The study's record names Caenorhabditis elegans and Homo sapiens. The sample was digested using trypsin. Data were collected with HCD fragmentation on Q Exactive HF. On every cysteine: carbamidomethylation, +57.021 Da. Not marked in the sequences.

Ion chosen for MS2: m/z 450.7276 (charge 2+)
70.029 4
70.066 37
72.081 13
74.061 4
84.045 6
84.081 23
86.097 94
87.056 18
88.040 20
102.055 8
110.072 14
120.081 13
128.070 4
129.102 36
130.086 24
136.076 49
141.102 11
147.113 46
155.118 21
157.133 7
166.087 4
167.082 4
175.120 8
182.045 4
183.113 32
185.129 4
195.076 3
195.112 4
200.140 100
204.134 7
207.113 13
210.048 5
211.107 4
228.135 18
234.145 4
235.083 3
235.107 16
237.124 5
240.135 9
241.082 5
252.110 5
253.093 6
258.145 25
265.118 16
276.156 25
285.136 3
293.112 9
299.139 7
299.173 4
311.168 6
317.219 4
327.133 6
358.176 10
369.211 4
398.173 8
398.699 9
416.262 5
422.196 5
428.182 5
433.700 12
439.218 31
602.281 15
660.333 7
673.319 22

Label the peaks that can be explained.
imm. E-H2O 84.045
imm. K-NH3 84.081
imm. L/I 86.097
a1 87.056
imm. E 102.055
y1-H2O 129.102
y1-NH3 130.086
imm. Y 136.076
y1 147.113
internal LA-CO 157.133
internal LA 185.129
a2 200.140
internal AY-CO 207.113
b2-NH3 211.107
b2 228.135
internal AY 235.107
y2-H2O 258.145
internal YE-CO 265.118
y2 276.156
internal YE 293.112
internal YY-CO 299.139
b3 299.173
internal YY 327.133
internal AYY 398.173
y3-NH3 422.196
y3 439.218
y4 602.281
y5 673.319

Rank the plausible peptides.
NLAYYEK
Confidence in the match: 98%
Alternative assignments: -

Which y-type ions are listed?
y1, y2, y3, y4 and y5.